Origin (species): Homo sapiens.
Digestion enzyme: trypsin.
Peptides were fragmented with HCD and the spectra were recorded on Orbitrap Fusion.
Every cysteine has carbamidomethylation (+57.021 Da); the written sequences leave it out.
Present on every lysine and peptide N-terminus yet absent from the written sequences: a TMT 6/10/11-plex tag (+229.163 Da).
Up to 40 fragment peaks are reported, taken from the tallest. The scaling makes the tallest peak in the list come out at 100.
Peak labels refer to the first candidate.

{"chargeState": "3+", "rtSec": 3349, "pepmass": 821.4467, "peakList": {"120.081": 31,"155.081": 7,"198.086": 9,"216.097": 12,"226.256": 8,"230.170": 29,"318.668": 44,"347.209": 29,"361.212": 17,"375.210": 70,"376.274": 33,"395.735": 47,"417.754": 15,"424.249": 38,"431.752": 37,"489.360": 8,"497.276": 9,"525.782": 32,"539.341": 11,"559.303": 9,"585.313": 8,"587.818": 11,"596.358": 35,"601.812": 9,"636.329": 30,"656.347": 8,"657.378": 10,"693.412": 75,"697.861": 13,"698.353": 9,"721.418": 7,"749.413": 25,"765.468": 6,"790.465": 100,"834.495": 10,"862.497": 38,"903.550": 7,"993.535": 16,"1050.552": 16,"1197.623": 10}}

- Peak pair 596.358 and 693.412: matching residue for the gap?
  Between the peaks lies a gap of 97.054, matching proline (P), for which the residue mass is 97.053.

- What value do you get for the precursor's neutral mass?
  2461.318 Da, where the mass equals 3 times (m/z − 1.00728).

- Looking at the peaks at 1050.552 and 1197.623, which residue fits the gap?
  Gap: 147.071 | Match: phenylalanine (F) | Residue mass: 147.068

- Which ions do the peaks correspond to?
  m/z 376.274: y1+ +K
m/z 539.341: y2+ +Y
m/z 596.358: y3+ +G
m/z 693.412: y4+ +P
m/z 347.209: y4++
m/z 790.465: y5+ +P
m/z 395.735: y5++
m/z 903.550: y6+ +L
m/z 424.249: b2+ +GH
m/z 636.329: b4+ +PD
m/z 318.668: b4++
m/z 749.413: b5+ +L
m/z 375.210: b5++
m/z 862.497: b6+ +I
m/z 431.752: b6++
m/z 993.535: b7+ +M
m/z 497.276: b7++
m/z 1050.552: b8+ +G
m/z 525.782: b8++
m/z 1197.623: b9+ +F
m/z 697.861: b11-H2O++
m/z 698.353: b11-NH3++
m/z 721.418: a5+
m/z 155.081: int(PG)
m/z 198.086: int(NT-H2O)
m/z 216.097: int(NT)
m/z 120.081: F immonium
m/z 230.170: whole tag

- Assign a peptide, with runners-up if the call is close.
  GHPDLIMGFNTFLPPGYK
Certainty: confident

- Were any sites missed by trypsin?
  It has none.

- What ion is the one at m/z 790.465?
  The peak at m/z 790.465 belongs to y5+, i.e. the last 5 residues (PPGYK), charge 1+.

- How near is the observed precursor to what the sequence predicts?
  Taking 821.4484 as the calculated m/z, the error equals -2.1 ppm.

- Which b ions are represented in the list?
  b2, b4, b5, b6, b7, b8 and b9.